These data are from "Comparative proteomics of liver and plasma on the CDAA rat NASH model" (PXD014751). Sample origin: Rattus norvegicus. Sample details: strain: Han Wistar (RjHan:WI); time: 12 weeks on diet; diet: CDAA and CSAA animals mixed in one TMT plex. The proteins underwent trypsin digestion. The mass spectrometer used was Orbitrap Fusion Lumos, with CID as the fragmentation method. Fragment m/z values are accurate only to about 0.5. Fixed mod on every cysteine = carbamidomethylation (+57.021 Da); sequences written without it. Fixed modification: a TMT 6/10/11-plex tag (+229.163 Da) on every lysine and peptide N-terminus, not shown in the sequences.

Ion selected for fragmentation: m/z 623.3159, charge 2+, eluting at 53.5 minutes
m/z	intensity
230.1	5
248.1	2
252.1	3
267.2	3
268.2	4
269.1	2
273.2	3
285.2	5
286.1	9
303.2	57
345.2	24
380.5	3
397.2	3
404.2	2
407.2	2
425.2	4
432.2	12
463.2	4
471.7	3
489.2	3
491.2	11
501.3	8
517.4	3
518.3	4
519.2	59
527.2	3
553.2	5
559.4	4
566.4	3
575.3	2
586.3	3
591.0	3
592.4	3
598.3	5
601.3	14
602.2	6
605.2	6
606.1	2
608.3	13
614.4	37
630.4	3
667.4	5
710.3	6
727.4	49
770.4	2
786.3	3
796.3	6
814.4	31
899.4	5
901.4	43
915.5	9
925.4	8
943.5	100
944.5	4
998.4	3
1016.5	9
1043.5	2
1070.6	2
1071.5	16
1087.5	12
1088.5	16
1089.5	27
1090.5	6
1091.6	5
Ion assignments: 267.2 y4^2, 285.2 y2-18, 286.1 y2-17, 303.2 y2, 345.2 b1, 404.2 a2, 432.2 y3 or b2, 491.2 a3, 501.3 b3-18, 519.2 b3, 598.3 b4-18, 614.4 precursor-18^2, 630.4 y5, 710.3 y6-17, 727.4 y6, 814.4 y7, 901.4 y8, 915.5 a7, 925.4 b7-18, 943.5 b7, 944.5 b7+i, 1043.5 a8, 1071.5 b8
Sequence: DSSPPTEQR, very high, 99%
Modified residues: only the fixed ones | Chemical formula: C48[13C]4H85N14[15N]O20 | Precursor error: -2.2 ppm | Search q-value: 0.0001 | Source protein: ADP-sugar pyrophosphatase (Nudt5, Q6AY63) | Position in protein: 8-16 | Species: Rattus norvegicus | Precursor neutral mass: 1244.617 Da | Order not fixed by the main ion series: T6-E7